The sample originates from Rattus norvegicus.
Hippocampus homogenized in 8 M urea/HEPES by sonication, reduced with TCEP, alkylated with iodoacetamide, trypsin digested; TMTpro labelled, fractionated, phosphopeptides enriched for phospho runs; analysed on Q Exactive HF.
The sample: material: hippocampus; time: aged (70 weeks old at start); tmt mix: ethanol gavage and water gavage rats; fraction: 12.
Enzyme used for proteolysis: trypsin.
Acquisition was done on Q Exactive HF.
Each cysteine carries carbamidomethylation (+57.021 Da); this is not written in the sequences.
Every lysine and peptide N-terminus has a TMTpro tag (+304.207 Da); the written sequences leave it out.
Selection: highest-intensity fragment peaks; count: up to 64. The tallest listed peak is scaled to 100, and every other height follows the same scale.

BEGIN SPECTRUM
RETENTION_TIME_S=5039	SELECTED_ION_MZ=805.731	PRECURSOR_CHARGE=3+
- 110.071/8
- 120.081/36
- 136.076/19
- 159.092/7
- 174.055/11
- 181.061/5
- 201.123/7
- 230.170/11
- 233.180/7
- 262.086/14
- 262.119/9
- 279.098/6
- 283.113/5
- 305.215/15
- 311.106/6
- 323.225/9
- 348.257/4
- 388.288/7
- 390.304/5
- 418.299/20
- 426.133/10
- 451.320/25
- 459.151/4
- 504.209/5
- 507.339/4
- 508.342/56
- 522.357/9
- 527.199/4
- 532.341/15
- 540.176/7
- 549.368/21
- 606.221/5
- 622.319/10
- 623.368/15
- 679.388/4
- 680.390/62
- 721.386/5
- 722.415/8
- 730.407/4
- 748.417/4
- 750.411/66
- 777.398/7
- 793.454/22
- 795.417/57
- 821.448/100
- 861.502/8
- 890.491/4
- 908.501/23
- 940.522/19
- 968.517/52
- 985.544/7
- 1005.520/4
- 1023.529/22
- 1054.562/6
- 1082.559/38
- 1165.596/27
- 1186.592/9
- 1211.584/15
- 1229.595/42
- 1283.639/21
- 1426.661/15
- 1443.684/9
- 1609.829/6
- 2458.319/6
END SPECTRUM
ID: LNW(+31.99)AFNM(+15.99)YDLDGDGK
Confidence: 0.90
Modifications: dioxidation on W3 and oxidation on M7 | Calculated monoisotopic mass: 2414.1710 Da | Share of listed intensity explained: 80% | Source protein: Visinin-like protein 1 (Vsnl1, P62762) | Position in protein: 101-115
Fragment assignments:
  120.081 Imm-F
  136.076 Imm-Y
  159.092 Imm-W
  262.086 internal NM(+15.99)
  262.119 internal FN
  279.098 internal YD
  283.113 internal M(+15.99)Y-CO
  305.215 cleaved tag
  311.106 internal M(+15.99)Y
  390.304 a(1)
  418.299 b(1)
  426.133 internal M(+15.99)YD
  451.320 y(1)
  508.342 y(2)
  532.341 b(2)
  540.176 internal NM(+15.99)YD
  623.368 y(3)
  680.390 y(4)
  722.415 a(3)
  750.411 b(3)
  793.454 a(4)
  795.417 y(5)
  821.448 b(4)
  890.491 y(6)-H2O
  908.501 y(6)
  940.522 a(5)
  968.517 b(5)
  1005.520 y(7)-H2O
  1023.529 y(7)
  1054.562 a(6)
  1082.559 b(6)
  1165.596 b(7)-CH4SO
  1186.592 y(8)
  1211.584 b(7)-H2O
  1229.595 b(7)
  1443.684 b(9)-CH4SO